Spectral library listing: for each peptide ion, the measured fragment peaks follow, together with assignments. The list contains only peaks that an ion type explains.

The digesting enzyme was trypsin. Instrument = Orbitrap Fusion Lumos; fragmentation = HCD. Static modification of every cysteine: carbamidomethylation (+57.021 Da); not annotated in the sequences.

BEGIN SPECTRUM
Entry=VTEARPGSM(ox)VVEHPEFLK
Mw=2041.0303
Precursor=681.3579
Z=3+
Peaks
- "110.07","23" immonium H
- "129.10","24" y1-H2O
- "130.09","18" y1-NH3
- "147.11","29" y1
- "173.13","31" a2
- "201.12","20" b2
- "260.20","10" y2
- "374.17","12" int. PEF
- "385.71","31" y6 2+
- "407.27","12" y3
- "450.24","10" y7 2+
- "473.23","18" b9 2+
- "499.77","26" y8 2+
- "522.76","23" b10 2+
- "549.30","14" y9 2+
- "572.30","10" b11 2+
- "633.36","93" y5
- "648.33","18" y17 3+
- "675.36","18" precursor-H2O 3+
- "705.35","21" b13 2+
- "705.86","25" b13 2+ isotope
- "743.37","14" y13 2+
- "770.43","36" y6
- "818.40","28" b15 2+
- "856.94","22" y15 2+
- "891.93","52" b16 2+
- "921.47","81" y16 2+
- "945.45","57" b9
- "948.47","51" b17 2+
- "971.99","100" y17 2+
- "998.54","48" y8
- "1044.52","54" b10
- "1143.59","23" b11
- "1272.63","46" b12
- "1409.69","10" b13
END SPECTRUM
Reliability: high, 85%

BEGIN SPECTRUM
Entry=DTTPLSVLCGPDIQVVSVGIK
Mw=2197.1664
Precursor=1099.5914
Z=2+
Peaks
- "129.10","4" y1-H2O
- "280.16","7" int. PLS-H2O
- "298.18","8" int. PLS
- "300.12","11" b3-H2O
- "317.22","21" y3
- "397.25","10" int. PLSV
- "503.32","31" y5
- "510.33","11" int. PLSVL
- "602.39","14" y6
- "615.30","7" b6
- "670.36","9" int. PLSVLC
- "696.36","24" b7-H2O
- "701.46","8" y7
- "714.37","15" b7
- "809.44","15" b8-H2O
- "827.45","8" b8
- "829.51","9" y8
- "941.03","55" y18 2+
- "969.49","9" b9-H2O
- "983.05","9" y19-NH3 2+
- "991.54","8" y19 2+
- "1154.68","43" y11
- "1211.70","100" y12
- "1354.72","12" y13-NH3
- "1371.74","85" y13
- "1484.82","80" y14
- "1583.88","18" y15
- "1670.91","19" y16
END SPECTRUM
Reliability: very high, 99%

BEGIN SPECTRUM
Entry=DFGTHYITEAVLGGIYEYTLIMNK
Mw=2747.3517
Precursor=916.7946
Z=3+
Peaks
- "120.08","4" immonium F
- "129.10","6" y1-H2O
- "136.08","10" immonium Y
- "143.12","6" int. AV-CO
- "147.11","7" y1
- "171.11","5" int. AV
- "228.13","14" int. LGG
- "261.16","23" y2
- "265.12","5" int. YT
- "293.11","13" int. YE
- "302.14","4" int. TEA
- "341.22","4" int. AVLG
- "392.20","48" y3
- "505.28","33" y4
- "523.74","6" b9-H2O 2+
- "532.74","11" b9 2+
- "558.23","5" b5
- "559.25","7" b10-H2O 2+
- "568.26","35" b10 2+
- "608.79","3" b11-H2O 2+
- "617.79","18" b11 2+
- "618.37","11" y5
- "674.34","7" b12 2+
- "702.85","11" b13 2+
- "719.42","20" y6
- "721.29","9" b6
- "731.36","14" b14 2+
- "757.91","4" y13 2+
- "787.90","6" b15 2+
- "834.38","20" b7
- "869.43","5" b16 2+
- "882.48","40" y7
- "935.44","9" b8
- "993.52","5" y8-H2O
- "1011.52","46" y8
- "1064.47","26" b9
- "1135.51","92" b10
- "1174.59","100" y9
- "1206.58","6" a11
- "1216.57","6" b11-H2O
- "1234.58","84" b11
- "1287.68","10" y10
- "1344.70","28" y11
- "1347.67","24" b12
- "1401.72","56" y12
- "1461.71","31" b14
- "1514.79","14" y13
- "1515.80","16" y13 isotope
- "1574.80","8" b15
END SPECTRUM
Reliability: very high, 99%

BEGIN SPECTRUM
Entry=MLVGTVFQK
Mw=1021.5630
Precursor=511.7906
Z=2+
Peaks
- "120.08","21" immonium F
- "129.10","13" y1-H2O
- "147.11","8" y1
- "217.14","91" a2
- "245.13","46" b2
- "258.14","6" y2-NH3
- "275.17","7" y2
- "422.24","15" y3
- "622.36","7" y5
- "679.38","52" y6
- "778.45","100" y7
- "891.54","21" y8
END SPECTRUM
Reliability: very high, 99%

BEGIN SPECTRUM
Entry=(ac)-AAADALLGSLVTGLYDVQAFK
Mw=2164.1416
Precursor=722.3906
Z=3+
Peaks
- "120.08","11" immonium F
- "129.10","5" y1-H2O
- "136.08","8" immonium Y
- "143.08","3" int. AA
- "147.11","6" y1
- "185.09","48" b2
- "240.14","18" int. LGS-H2O
- "256.13","24" b3
- "258.11","30" int. AAD
- "258.15","11" int. LGS
- "277.15","6" y2-NH3
- "294.18","8" y2
- "300.16","8" int. DAL
- "329.15","6" int. AADA
- "357.21","9" int. GSLV
- "365.22","11" y3
- "371.15","32" b4
- "442.19","86" b5
- "446.24","6" int. VQAF
- "476.26","4" y4-NH3
- "493.28","14" y4
- "555.28","54" b6
- "571.30","6" y10 2+
- "592.34","10" y5
- "668.36","18" b7
- "707.38","27" y6
- "725.39","7" b8
- "870.44","67" y7
- "983.53","20" y8
- "1040.55","73" y9
- "1141.59","100" y10
- "1182.64","25" b13
- "1183.65","35" b13 isotope
- "1240.66","30" y11
- "1353.74","9" y12
- "1497.80","12" y14
END SPECTRUM
Reliability: very high, 99%

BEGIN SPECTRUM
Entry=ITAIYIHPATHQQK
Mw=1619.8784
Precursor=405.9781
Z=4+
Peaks
- "110.07","23" immonium H
- "129.10","7" y1-H2O
- "130.09","4" y1-NH3
- "136.08","14" immonium Y
- "145.10","34" int. TA-CO
- "147.11","6" y1
- "157.13","35" int. AI-CO
- "173.09","13" int. TA
- "185.13","7" int. AI
- "187.15","18" a2
- "197.13","4" b2-H2O
- "215.14","10" b2
- "223.16","5" int. IH-CO
- "235.12","5" int. HP
- "239.11","2" int. TH
- "249.16","16" int. IY-CO
- "251.15","13" int. IH
- "258.14","5" y2-NH3
- "275.17","3" y2
- "277.15","11" int. IY
- "286.18","3" b3
- "348.19","6" int. AIY
- "385.22","4" y3-H2O
- "386.21","5" y3-NH3
- "396.70","2" y7-NH3 2+
- "403.23","3" y3
- "414.22","29" int. YIH
- "464.74","11" y8-H2O 2+
- "473.75","28" y8 2+
- "527.30","8" int. IYIH
- "530.29","8" y9 2+
- "535.26","6" int. PATHQ
- "540.29","3" y4
- "611.82","27" y10 2+
- "641.34","7" y5
- "663.33","5" int. PATHQQ
- "668.37","20" y11 2+
- "703.89","5" y12 2+
- "712.38","9" y6
- "791.42","6" y7-H2O
- "792.40","11" y7-NH3
- "809.43","100" y7
- "928.48","4" y8-H2O
- "929.46","3" y8-NH3
- "946.49","14" y8
- "1059.58","4" y9
END SPECTRUM
Reliability: very high, 99%